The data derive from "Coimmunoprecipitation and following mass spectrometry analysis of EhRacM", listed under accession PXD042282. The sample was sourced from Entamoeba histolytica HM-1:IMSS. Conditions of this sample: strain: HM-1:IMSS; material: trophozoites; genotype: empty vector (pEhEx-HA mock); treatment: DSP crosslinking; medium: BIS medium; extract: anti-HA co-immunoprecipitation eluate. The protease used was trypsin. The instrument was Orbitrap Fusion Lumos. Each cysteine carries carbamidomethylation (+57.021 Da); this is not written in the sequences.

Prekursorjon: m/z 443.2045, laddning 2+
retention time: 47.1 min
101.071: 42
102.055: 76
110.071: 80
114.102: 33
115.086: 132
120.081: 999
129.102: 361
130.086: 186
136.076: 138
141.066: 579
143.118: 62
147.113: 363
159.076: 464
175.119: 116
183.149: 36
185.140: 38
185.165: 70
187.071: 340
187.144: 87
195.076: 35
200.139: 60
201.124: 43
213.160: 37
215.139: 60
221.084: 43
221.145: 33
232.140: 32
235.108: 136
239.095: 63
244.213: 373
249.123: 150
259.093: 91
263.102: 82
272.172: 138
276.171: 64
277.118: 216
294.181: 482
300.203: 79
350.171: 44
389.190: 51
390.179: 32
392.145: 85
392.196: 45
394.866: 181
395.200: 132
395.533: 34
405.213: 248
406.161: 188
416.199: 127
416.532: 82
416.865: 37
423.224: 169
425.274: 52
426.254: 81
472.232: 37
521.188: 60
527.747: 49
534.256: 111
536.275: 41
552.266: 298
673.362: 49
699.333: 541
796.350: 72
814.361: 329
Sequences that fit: {"ADFEEFK": "99%"}
Modifications: none; Theoretical neutral mass: 884.3916 Da; Share of listed intensity explained: 64%; Bonds covered: 6 of 6
Peak assignments:
102.055: E immonium
120.081: F immonium
129.102: y1-H2O
130.086: y1-NH3
147.113: y1
159.076: a2
187.071: b2
235.108: internal-DF-CO
249.123: internal-FE-CO
259.093: internal-EE
263.102: internal-DF
276.171: y2-H2O
277.118: internal-FE
294.181: y2
350.171: y5^2
392.145: internal-DFE
405.213: y3-H2O
406.161: internal-FEE
423.224: y3
521.188: internal-DFEE
534.256: y4-H2O
552.266: y4
699.333: y5
796.350: y6-H2O
814.361: y6